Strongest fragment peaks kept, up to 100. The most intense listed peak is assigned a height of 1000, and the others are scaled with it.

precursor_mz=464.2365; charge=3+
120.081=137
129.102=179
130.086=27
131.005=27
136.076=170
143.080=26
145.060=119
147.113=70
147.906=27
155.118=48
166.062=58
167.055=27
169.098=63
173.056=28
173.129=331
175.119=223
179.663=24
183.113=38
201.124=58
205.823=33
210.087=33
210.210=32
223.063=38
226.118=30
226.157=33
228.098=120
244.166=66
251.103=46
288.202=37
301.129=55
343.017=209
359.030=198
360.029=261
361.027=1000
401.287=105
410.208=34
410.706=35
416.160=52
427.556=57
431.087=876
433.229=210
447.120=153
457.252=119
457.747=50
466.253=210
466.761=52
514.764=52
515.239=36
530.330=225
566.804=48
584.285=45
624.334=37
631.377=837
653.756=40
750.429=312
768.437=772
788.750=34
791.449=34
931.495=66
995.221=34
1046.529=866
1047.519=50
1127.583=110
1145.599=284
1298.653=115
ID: GSTVDYHTELIR (prob. 99%)
Mods: none | Chemical formula: C60H95N17O21 | Calculated monoisotopic mass: 1389.6888 Da | Precursor mass error: -0.8 ppm | Share of listed intensity explained: 53% | Backbone bonds with an ion: 10 of 11 | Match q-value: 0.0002 | Observed mass: 1389.688 Da | Stretches of unproven order: G1-S2
Peak labels:
ion	m/z
immonium Y	136.076
b2	145.060
internal TV-CO	173.129
y1	175.119
internal TV-H2O	183.113
internal TV	201.124
b3-H2O	228.098
y2	288.202
internal YH	301.129
y3	401.287
internal DYH	416.160
y7-H2O(2+)	457.252
y7(2+)	466.253
y8-H2O(2+)	514.764
y4	530.330
y5	631.377
y6-H2O	750.429
y6	768.437
y7	931.495
y8	1046.529
y9-H2O	1127.583
y9	1145.599

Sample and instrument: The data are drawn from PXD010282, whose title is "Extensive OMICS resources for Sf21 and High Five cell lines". The study covers Spodoptera frugiperda and Trichoplusia ni. Recorded for this sample: strain: High Five; material: cells; extract: tryptic peptides, high pH reversed-phase prefractionated; method: MaxQuant Andromeda peak list, HCD FTMS. The peptides come from proteins digested with trypsin. These are deconvoluted peaks, so an ion of higher charge, the precursor included, can appear at its 1+ m/z.